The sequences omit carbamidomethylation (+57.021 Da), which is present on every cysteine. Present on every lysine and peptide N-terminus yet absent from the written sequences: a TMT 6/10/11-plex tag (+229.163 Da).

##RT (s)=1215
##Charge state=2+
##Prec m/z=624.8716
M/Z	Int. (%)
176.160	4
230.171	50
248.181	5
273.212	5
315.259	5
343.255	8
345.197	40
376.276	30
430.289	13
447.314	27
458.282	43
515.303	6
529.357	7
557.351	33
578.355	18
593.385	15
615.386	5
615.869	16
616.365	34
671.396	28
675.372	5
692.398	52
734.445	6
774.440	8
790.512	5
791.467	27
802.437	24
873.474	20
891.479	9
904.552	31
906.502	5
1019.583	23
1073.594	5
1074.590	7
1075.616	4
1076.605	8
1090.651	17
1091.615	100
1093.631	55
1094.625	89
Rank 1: DLVNMAK
Posterior probability: 99%
Elemental formula: C49[13C]8H99N11[15N]2O15S; Calculated monoisotopic mass: 1247.7313 Da; Precursor error: -2.2 ppm; Intensity explained: 57%; Bonds covered: 6 of 6; Source protein: rRNA 2'-O-methyltransferase fibrillarin (CHLRE_02g077300v5, A8IA86); Location: 193-199; Species: Chlamydomonas reinhardtii; Residues the ladder does not order: none
Labelled peaks: y1 at 376.276, y2 at 447.314, y3 at 578.355, y4 at 692.398, y5 at 791.467, y6 at 904.552, b1 at 345.197, b2 at 458.282, b3 at 557.351, b4 at 671.396, b5 at 802.437, b6 at 873.474, y4-17 at 675.372, y5-17 at 774.440, a2 at 430.289, a3 at 529.357, p-18^2 at 615.869, p-17^2 at 616.365, whole tag at 230.171

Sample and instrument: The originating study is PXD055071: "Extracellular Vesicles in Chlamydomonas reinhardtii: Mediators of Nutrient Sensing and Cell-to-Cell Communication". Taxon: Chlamydomonas reinhardtii. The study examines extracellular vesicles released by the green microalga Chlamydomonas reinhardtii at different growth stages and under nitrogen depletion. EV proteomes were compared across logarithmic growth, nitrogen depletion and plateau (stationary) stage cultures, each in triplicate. Conditions of this sample: material: extracellular vesicles from culture medium. The proteins were cleaved with trypsin. Acquisition: HCD on Orbitrap Fusion.